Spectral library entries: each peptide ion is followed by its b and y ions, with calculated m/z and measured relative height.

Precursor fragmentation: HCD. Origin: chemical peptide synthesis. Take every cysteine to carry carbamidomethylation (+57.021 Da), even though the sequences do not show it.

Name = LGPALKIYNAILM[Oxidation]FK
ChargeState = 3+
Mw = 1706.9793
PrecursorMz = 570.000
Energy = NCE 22
# mz	RA	annotation
147.113	51	y1
171.113	2053	b2
268.166	255	b3
294.181	253	y2
334.196	510	y5++
339.203	577	b4
369.715	244	y6++
426.736	320	y7++
428.768	226	b8++
441.217	547	y3
452.287	1190	b5
485.790	962	b9++
521.308	2154	b10++
554.301	5068	y4
577.850	553	b11++
580.382	238	b6
628.857	1317	y10++
634.392	62	b12++
667.385	3156	y5
685.399	2016	y11++
693.466	552	b7
707.910	111	b13++
720.918	1832	y12++
738.422	1658	y6
769.444	7900	y13++
797.955	10000	y14++
852.465	947	y7
856.529	452	b8
970.572	388	b9
1015.528	202	y8
1041.609	1313	b10
1128.612	114	y9

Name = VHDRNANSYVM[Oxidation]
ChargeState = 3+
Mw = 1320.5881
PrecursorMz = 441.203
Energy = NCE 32
# mz	RA	annotation
166.053	10000	y1
237.135	2006	b2
265.122	773	y2
311.656	219	b5++
347.175	770	b6++
352.162	170	b3
404.196	3875	b7++
447.712	5566	b8++
529.244	638	b9++
622.306	259	b5
693.343	540	b6
807.386	1091	b7
894.418	2644	b8
1057.481	1205	b9

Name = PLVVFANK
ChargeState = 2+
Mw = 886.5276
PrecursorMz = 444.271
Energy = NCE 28
# mz	RA	annotation
147.113	1002	y1
211.144	6890	b2
240.134	86	y4++
261.156	1241	y2
310.213	2373	b3
332.193	1198	y3
409.281	790	b4
479.261	2556	y4
556.349	308	b5
578.330	4604	y5
627.386	278	b6
677.398	10000	y6
741.429	103	b7
790.482	3643	y7

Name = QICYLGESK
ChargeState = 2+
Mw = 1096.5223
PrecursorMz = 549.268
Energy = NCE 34
# mz	RA	annotation
147.113	2391	y1
234.145	9995	y2
242.150	1726	b2
363.187	1097	y3
420.209	10000	y4
428.697	850	y7++
533.293	8018	y5
696.356	6777	y6
856.387	9517	y7
951.424	294	b8
969.471	738	y8

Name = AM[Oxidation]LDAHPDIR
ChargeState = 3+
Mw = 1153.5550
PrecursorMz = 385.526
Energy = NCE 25
# mz	RA	annotation
175.119	508	y1
219.080	2185	b2
250.645	5518	y4++
288.203	10000	y2
319.174	1512	y5++
328.147	188	b6++
332.164	127	b3
354.693	2386	y6++
403.230	964	y3
412.206	2930	y7++
434.187	83	b8++
447.191	393	b4
468.749	7314	y8++
500.283	7944	y4
518.228	157	b5
542.266	2092	y9++
637.342	731	y5
655.287	102	b6
708.379	575	y6
823.406	571	y7
936.490	45	y8

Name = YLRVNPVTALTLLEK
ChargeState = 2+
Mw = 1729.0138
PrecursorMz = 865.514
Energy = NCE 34
# mz	RA	annotation
147.113	6499	y1
276.155	6587	y2
277.155	1022	b2
389.239	5752	y3
421.748	1042	b7++
433.256	1487	b3
472.272	3252	b8++
502.324	3472	y4
507.790	5679	b9++
532.324	407	b4
564.332	2625	b10++
603.371	3030	y5
614.856	10000	b11++
646.367	3696	b5
671.398	314	b12++
716.455	917	y6
727.940	953	b13++
743.420	293	b6
787.492	423	y7
842.488	5010	b7
888.540	1059	y8
943.536	3867	b8
1014.573	6206	b9
1084.661	1346	y10
1127.657	4275	b10
1198.704	489	y11
1228.705	6289	b11
1297.773	1442	y12
1341.789	6577	b12
1454.873	4507	b13
1583.916	2360	b14